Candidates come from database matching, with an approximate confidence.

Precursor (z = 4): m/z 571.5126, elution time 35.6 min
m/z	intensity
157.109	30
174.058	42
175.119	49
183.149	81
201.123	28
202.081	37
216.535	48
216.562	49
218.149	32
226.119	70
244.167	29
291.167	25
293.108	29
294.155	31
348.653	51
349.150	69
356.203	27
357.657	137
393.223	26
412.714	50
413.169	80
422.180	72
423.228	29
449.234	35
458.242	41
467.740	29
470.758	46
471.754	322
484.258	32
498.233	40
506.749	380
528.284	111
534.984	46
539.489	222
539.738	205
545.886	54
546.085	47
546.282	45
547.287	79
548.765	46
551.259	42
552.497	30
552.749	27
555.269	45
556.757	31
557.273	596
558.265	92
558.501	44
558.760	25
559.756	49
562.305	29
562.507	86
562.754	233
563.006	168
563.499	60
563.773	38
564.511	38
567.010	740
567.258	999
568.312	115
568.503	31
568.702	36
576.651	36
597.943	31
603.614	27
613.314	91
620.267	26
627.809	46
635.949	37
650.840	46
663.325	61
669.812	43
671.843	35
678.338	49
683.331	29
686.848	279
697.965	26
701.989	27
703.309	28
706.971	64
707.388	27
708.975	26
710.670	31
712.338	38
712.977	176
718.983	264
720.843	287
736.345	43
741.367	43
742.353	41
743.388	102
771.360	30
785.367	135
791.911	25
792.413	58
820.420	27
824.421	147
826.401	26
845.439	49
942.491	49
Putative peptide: no reliable match
Observed mass: 2282.021 Da

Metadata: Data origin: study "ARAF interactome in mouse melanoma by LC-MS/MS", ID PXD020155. The sample was obtained from Mus musculus. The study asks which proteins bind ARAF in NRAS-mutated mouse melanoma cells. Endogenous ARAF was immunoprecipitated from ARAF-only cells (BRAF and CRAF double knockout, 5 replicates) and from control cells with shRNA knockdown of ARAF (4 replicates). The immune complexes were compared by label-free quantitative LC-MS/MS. The sample: strain: NRAS-mutated mouse melanoma cells; material: cultured melanoma cells; medium: HAM F-12 with 10% fetal bovine serum; extract: anti-ARAF immunoprecipitation, on-bead tryptic digest. The peptides come from proteins digested with trypsin. MS instrument: Q Exactive HF-X | fragmentation: HCD.